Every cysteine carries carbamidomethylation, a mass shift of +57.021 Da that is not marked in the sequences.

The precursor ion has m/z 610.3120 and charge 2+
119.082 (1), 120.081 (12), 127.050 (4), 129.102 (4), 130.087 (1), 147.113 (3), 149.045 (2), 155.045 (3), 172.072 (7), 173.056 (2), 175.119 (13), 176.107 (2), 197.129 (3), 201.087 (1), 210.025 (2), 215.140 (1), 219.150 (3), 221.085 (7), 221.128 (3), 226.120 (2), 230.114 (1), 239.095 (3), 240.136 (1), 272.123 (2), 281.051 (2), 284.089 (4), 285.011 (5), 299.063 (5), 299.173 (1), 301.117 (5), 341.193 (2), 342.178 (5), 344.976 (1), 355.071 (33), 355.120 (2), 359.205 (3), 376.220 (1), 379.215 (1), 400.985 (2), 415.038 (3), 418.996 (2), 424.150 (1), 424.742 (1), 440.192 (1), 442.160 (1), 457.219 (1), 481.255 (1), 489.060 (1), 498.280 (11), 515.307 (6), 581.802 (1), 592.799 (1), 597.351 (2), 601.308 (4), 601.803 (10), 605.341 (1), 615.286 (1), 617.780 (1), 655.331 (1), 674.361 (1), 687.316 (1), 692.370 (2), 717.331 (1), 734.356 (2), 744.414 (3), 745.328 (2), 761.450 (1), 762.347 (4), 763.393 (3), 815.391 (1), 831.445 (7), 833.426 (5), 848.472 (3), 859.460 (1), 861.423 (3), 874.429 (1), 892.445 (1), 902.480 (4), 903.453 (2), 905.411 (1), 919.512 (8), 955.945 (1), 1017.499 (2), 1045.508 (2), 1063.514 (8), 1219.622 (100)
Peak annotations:
175.12 y1 +R
515.31 y4 +PSR
761.45 y6 +FV
848.47 y7 +S
424.74 y7 2+
919.51 y8 +A
581.80 y10 2+ +NE
172.07 b2 +GN
301.12 b3 +E
1045.51 b10
498.28 y4-NH3
597.35 y5-NH3
744.41 y6-NH3
831.45 y7-NH3
902.48 y8-NH3
155.05 b2-NH3
284.09 b3-NH3
442.16 b5-NH3
687.32 b7-H2O
601.31 prec-H2O 2+
601.80 prec-NH3 2+
1219.62 prec
341.19 internal PSR
120.08 imm. F
Best candidate: GNEASFVPSRR, probability 90%
Molecular formula: C51H82N18O17 | Explained intensity: 56% | Backbone bonds with an ion: 7 of 10 | Observed mass: 1218.609 Da

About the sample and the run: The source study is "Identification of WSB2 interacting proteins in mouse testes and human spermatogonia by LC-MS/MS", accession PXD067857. The study covers Homo sapiens and Mus musculus. Sample details: material: testis lysate; treatment: anti-WSB2 pull-down. Protease used: trypsin. Acquisition instrument: Orbitrap Fusion Lumos. Note that fragments of known charge are reported as if singly charged.